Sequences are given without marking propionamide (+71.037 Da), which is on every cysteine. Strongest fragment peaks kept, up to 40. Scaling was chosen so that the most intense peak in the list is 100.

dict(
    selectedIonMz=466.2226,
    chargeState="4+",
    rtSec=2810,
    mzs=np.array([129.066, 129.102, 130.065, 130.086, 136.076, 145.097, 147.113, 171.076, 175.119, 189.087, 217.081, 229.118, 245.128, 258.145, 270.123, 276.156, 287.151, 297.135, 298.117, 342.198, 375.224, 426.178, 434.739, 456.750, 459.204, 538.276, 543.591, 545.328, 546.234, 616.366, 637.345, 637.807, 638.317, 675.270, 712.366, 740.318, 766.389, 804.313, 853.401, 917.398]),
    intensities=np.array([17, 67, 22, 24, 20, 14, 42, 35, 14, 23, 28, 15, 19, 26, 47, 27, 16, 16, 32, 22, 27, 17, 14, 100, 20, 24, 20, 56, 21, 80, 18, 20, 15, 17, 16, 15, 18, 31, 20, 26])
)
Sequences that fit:
1. TDQDKPFILEEHM[Oxidation]DK, confident
Formula: C80H124N20O29S
Backbone bonds with an ion: 7 of 14
Protein match: 3-hydroxyisobutyryl-CoA hydrolase, mitochondrial (HIBCH, Q2HJ73)
Residues: 253-267
Taxon: Bos taurus
Stretches of unproven order: T1-D2, Q3-K5, P6-I8, H12-D14
Assignments:
- 129.10: y1-H2O
- 130.09: y1-NH3
- 147.11: y1
- 189.09: a2
- 217.08: b2
- 459.20: y7++
- 546.23: y4
- 637.81: y10++
- 675.27: y5
- 740.32: y6-CH4SO
- 804.31: y6
- 853.40: y7-CH4SO
- 917.40: y7

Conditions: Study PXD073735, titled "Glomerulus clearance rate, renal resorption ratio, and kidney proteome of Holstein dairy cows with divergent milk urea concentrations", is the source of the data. Derived from Bos taurus. Conditions of this sample: strain: German Holstein; material: kidney cortex and medulla; medium: total mixed ration, 15% crude protein. Peptides were generated by digestion with trypsin. Measurements were performed with Q Exactive HF as the instrument.